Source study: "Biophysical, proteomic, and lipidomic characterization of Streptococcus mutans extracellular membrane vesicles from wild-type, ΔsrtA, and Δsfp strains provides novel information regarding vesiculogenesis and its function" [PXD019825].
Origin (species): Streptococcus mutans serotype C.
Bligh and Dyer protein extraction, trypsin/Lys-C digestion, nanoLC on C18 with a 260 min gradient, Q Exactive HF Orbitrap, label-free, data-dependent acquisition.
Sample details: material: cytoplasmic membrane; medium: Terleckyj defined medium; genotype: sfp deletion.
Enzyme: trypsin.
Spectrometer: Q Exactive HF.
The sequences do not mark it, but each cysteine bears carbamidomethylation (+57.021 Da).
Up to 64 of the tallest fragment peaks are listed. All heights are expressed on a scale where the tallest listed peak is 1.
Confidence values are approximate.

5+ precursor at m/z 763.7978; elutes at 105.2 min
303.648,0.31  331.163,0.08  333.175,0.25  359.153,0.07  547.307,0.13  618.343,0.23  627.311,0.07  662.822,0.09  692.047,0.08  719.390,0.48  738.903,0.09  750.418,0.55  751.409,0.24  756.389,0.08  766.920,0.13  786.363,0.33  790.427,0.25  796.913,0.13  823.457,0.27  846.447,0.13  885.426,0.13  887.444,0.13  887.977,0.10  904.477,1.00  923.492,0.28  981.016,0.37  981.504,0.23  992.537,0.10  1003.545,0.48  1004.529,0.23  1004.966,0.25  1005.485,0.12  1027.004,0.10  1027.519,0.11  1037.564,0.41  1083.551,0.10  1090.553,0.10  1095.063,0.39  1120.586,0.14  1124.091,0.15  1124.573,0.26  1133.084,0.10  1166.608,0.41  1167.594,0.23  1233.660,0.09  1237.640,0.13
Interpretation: VIAEGKPANNEEALALKTAAGDTLEAAYVNATATIGEK
Confidence: 90%
Other contenders: n/a
Modifications: none
Molecular formula: C165H272N44O59
Calculated monoisotopic mass: 3813.9636 Da
Bonds covered: 10 of 37
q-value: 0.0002
Neutral mass: 3813.953 Da
Stretches of unproven order: V1-T23, L24-A26, T34-I35, G36-K38
Annotation:
333.175  y3
547.307  y5
618.343  y6
719.390  y7
790.427  y8
887.444  y9-NH3
904.477  y9
1003.545  y10
1124.091  b23-H2O^2+
1124.573  b23-NH3^2+
1133.084  b23^2+
1166.608  y11
1237.640  y12